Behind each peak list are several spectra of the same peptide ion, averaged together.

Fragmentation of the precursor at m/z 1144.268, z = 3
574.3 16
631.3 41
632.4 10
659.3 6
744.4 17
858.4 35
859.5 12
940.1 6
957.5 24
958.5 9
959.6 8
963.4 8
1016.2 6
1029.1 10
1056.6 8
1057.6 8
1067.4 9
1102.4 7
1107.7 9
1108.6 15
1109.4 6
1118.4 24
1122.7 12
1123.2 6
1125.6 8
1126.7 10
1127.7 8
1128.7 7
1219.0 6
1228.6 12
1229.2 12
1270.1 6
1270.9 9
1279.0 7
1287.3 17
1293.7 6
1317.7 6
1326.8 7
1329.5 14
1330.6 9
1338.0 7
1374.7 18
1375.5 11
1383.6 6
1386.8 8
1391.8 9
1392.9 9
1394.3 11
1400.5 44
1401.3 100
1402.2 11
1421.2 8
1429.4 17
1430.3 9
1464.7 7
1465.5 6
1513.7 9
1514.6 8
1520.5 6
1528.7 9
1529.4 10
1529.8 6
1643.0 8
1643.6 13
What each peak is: y5 = 574.3, y6 = 631.3, y7 = 744.4, y8 = 858.4, y9 = 957.5, y10 = 1056.6, y12 = 1317.7, y13 = 1374.7, y20²⁺ = 1016.2, y27²⁺ = 1386.8, b6 = 659.3, b10 = 1102.4, b14 = 1513.7, b20²⁺ = 1029.1, b21²⁺ = 1057.6, b25²⁺ = 1287.3, b27²⁺ = 1400.5, b28²⁺ = 1429.4, b29²⁺ = 1464.7, b30²⁺ = 1528.7, b32²⁺ = 1643.0, b13-NH3 = 1383.6, b24-H2O²⁺ = 1228.6, b27-H2O²⁺ = 1391.8, y6+i = 632.4, y8+i = 859.5, y9+i = 958.5, y13+i = 1375.5, b14+i = 1514.6
Rank 1: LTPFTVSENLNLALNSASAIGC(cam)TVVNIGAQDLK [90%]
PTMs: carbamidomethylation on C22; Molecular formula: C149H248N40O50S; Calculated mass: 3429.7814 Da; Backbone bonds with an ion: 15 of 32; Residues whose order the peaks leave open: L1-V6, S7-L10, N11-A13, N15-I20, C22-T23, D31-L32

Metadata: The origin of the sample is Rattus norvegicus. Fragmentation technique: CID. Fragment masses are of low resolution, good to about 0.5 m/z.